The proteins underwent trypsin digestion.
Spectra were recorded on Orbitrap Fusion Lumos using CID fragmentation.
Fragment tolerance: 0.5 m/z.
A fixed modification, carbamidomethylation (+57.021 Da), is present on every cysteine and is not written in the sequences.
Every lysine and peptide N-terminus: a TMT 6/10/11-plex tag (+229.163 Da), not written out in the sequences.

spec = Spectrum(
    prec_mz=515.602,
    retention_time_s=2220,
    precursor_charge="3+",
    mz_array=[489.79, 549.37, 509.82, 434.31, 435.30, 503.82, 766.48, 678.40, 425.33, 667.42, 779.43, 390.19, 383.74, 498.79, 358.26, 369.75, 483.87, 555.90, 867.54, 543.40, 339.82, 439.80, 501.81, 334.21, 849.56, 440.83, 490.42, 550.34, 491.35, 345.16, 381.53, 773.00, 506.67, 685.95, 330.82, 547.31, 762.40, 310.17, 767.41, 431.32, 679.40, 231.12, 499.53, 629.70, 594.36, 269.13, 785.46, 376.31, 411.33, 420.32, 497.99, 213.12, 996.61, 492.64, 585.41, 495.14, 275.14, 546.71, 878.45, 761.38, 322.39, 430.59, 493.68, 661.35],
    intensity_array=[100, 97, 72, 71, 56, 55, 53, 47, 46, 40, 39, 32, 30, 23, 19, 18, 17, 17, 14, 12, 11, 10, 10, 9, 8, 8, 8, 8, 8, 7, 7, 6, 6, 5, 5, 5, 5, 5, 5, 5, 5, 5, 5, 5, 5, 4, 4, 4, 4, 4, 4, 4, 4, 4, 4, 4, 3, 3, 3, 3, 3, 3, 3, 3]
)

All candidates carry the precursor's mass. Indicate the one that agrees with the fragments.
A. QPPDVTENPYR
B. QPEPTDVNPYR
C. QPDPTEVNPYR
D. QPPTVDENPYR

Option A: QPPDVTENPYR. The matched b and y ions number 15 for A, 6 for B, 9 for C and 9 for D.

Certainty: almost certain, 99%
Peaks accounted for: y3+ +PYR at 435.30, y4+ +N at 549.37, y5+ +E at 678.40, y5++ at 339.82, y6+ +T at 779.43, y6++ at 390.19, y7+ +V at 878.45, y7++ at 439.80, y10++ +PPD at 594.36, b1+ +Q at 358.26, b4+ +PPD at 667.42, b4++ at 334.21, b5+ +V at 766.48, b5++ at 383.74, b6+ +T at 867.54, b6++ at 434.31, b7+ +E at 996.61, b7++ at 498.79, b8++ +N at 555.90, b10++ +PY at 685.95, y5-NH3+ at 661.35, y6-H2O+ at 761.38, y6-NH3+ at 762.40, b6-H2O+ at 849.56, b6-H2O++ at 425.33, b7-H2O++ at 489.79, parent-H2O+++ at 509.82, y4+ iso1 at 550.34, y5+ iso1 at 679.40, b5+ iso1 at 767.41